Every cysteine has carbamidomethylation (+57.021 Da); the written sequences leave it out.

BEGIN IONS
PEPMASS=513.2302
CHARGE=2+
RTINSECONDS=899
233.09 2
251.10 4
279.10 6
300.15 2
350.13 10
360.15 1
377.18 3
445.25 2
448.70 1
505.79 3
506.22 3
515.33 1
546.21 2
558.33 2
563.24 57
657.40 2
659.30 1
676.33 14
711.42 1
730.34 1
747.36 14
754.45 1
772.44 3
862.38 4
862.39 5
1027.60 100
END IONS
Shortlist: {"YDAIGESDR": "99%"}
Formula: C42H64N12O18; Calculated monoisotopic mass: 1024.4462 Da; Precursor mass error: -0.3 ppm; Explained intensity: 50%; Cleavages seen: 6 of 8
Marked peaks: 251.10: a2; 279.10: b2; 300.15: int(DAI); 350.13: b3; 360.15: y3-17; 377.18: y3; 506.22: y4; 546.21: y5-17; 563.24: y5; 659.30: y6-17; 676.33: y6; 730.34: y7-17; 747.36: y7; 862.39: y8

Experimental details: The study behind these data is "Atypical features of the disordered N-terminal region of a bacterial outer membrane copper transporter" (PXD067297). Source species: Caulobacter vibrioides NA1000. Sample conditions: strain: NA1000; medium: PYE. Proteolytic enzyme: trypsin. These spectra were measured on timsTOF Pro.